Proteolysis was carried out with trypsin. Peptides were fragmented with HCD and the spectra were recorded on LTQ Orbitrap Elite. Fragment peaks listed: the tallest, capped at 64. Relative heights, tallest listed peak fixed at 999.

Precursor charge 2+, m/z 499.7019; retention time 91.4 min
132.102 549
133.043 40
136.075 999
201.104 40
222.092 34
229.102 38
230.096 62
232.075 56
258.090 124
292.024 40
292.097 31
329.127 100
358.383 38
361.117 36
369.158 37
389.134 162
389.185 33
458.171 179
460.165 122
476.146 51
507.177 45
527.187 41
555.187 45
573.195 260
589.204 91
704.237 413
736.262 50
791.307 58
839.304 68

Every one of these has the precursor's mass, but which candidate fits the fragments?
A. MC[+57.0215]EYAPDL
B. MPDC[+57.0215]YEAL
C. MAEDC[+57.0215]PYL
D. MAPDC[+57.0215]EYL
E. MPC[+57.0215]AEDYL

Answer: E
Looking at matched b and y ions, we get 1 for A, 2 for B, 2 for C, 2 for D and 6 for E.

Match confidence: 98%
Assignments:
132.102 y1
133.043 Imm-C(cam)
136.075 Imm-Y
201.104 a2
229.102 b2
230.096 PC[+57.0215]-CO internal
232.075 C[+57.0215]A internal
258.090 PC[+57.0215] internal
329.127 PC[+57.0215]A internal
361.117 C[+57.0215]AE internal
389.134 b3
458.171 PC[+57.0215]AE internal
460.165 b4
476.146 C[+57.0215]AED internal
573.195 PC[+57.0215]AED internal
589.204 b5
704.237 b6
736.262 PC[+57.0215]AEDY internal